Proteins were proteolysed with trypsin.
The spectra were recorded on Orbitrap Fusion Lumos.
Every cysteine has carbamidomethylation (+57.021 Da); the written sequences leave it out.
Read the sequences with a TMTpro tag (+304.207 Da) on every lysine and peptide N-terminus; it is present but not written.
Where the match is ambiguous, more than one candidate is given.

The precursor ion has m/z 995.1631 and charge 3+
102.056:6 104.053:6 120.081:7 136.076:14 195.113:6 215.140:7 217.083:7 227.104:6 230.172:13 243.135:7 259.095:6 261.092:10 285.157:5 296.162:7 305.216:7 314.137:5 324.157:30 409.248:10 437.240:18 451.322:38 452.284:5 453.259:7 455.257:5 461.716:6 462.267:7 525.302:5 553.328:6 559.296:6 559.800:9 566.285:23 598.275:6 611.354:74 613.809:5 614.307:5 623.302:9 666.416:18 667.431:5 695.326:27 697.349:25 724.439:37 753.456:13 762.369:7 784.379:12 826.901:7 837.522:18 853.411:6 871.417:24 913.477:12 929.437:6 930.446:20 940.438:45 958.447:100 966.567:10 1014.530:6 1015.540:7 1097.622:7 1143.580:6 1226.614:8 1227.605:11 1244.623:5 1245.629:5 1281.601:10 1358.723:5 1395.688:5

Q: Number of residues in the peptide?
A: Residues: 21.

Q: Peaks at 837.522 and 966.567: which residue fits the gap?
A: Gap: 129.045 | Match: glutamate (E) | Residue mass: 129.043

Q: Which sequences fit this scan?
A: GYGDSSSPPEIEEYAMELLCK - confident

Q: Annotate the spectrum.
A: 451.322 y1; 611.354 y2; 724.439 y3; 837.522 y4; 966.567 y5; 525.302 b2; 697.349 b4; 784.379 b5; 871.417 b6; 958.447 b7; 1281.601 b10; 853.411 b6-H2O; 940.438 b7-H2O; 195.113 internal PP; 215.140 internal EI-CO; 227.104 internal PE; 243.135 internal EI; 259.095 internal EE; 261.092 internal ME; 324.157 internal PPE; 437.240 internal PPEI; 566.285 internal PPEIE; 598.275 internal PEIEE; 695.326 internal PPEIEE; 102.056 immonium E; 104.053 immonium M; 136.076 immonium Y; 305.216 intact tag

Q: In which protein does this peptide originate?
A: Bifunctional epoxide hydrolase 2 (Ephx2, P34914), residues 293 to 313.

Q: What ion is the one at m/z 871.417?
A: Peak m/z 871.417 -> b6: the first 6 residues (GYGDSS), charge 1+.

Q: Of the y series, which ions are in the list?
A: y1, y2, y3, y4 and y5.